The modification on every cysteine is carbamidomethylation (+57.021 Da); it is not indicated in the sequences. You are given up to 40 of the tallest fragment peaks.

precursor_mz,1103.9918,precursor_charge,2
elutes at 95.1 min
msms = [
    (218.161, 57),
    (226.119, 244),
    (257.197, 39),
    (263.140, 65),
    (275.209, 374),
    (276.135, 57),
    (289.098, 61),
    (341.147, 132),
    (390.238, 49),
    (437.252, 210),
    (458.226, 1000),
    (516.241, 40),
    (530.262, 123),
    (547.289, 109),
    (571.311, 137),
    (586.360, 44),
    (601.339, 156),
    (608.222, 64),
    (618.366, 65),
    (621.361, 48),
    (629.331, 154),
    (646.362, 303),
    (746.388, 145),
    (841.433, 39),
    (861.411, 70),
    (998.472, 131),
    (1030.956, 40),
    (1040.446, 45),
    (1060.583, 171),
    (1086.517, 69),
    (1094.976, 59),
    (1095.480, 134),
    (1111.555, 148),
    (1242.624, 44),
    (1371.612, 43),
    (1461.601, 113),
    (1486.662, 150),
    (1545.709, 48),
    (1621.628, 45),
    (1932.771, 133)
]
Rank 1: FSEDEIDEMLHDCPVDKK (secure, 99%)
PTMs: only the fixed ones; Share of listed intensity explained: 33%; Bond coverage: 9 of 17; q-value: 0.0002; Protein match: EF-hand domain-containing protein (NEMVEDRAFT_v1g163008, A7RUX1); Position in protein: 134-151; Measured neutral mass: 2205.969 Da
Peak identities:
- 257.197: y2-H2O
- 275.209: y2
- 390.238: y3
- 586.360: y5
- 608.222: b5
- 746.388: y6
- 861.411: y7
- 998.472: y8
- 1094.976: prec-H2O++
- 1095.480: prec-NH3++
- 1111.555: y9
- 1461.601: b12
- 1486.662: y12
- 1621.628: b13
- 1932.771: b16

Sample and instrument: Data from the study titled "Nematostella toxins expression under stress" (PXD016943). The sample originates from Nematostella vectensis. The sample: material: whole polyps (3 females pooled); strain: North Carolina population; treatment: control (20 °C, normal conditions). Proteolysis was carried out with trypsin. MS instrument: Q Exactive | fragmentation: HCD.